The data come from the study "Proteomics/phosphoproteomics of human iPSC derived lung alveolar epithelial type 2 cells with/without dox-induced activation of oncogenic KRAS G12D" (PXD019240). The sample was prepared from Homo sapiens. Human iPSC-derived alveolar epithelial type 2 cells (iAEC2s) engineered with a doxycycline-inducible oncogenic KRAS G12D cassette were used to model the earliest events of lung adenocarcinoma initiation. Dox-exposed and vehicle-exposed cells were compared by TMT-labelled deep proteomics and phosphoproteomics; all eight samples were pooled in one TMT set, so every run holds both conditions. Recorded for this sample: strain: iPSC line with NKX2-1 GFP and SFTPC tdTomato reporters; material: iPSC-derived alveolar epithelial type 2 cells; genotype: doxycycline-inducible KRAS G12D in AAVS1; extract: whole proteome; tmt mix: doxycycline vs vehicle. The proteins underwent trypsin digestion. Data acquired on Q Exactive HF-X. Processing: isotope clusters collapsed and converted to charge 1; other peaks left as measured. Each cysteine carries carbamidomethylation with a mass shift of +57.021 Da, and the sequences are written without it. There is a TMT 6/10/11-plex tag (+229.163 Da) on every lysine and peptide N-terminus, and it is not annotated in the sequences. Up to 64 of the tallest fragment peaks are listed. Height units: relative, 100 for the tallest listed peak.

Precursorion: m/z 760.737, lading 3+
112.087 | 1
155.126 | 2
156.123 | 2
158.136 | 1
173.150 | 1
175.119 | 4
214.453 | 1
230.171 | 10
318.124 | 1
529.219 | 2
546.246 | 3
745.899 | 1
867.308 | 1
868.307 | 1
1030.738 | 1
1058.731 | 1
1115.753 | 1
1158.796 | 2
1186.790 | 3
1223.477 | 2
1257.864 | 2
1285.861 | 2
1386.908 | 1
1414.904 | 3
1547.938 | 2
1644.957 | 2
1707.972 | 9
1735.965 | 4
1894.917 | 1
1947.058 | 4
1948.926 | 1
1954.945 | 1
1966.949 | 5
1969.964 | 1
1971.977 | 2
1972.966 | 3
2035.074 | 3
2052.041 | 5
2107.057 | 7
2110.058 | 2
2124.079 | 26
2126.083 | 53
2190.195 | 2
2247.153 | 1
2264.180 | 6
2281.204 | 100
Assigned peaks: 112.09: Imm-R-NH3; 175.12: y1; 230.17: whole tag; 318.12: y2-NH3; 529.22: y4-NH3; 546.25: y4; 1030.74: a4; 1058.73: b4; 1115.75: b5; 1158.80: a6; 1186.79: b6; 1257.86: a7; 1285.86: b7; 1386.91: a8; 1414.90: b8
Match: GGKKGAVECCPNCR - fairly high
Modified residues: only the fixed ones | Chemical formula: C85[13C]12H165N26[15N]3O27S3 | Cleavages seen: 7 of 13 | Source protein: DnaJ homolog subfamily A member 1 (DNAJA1, P31689) | Location: 141-154 | Precursor neutral mass: 2279.189 Da | Residues the ladder does not order: G1-K4, P11-C13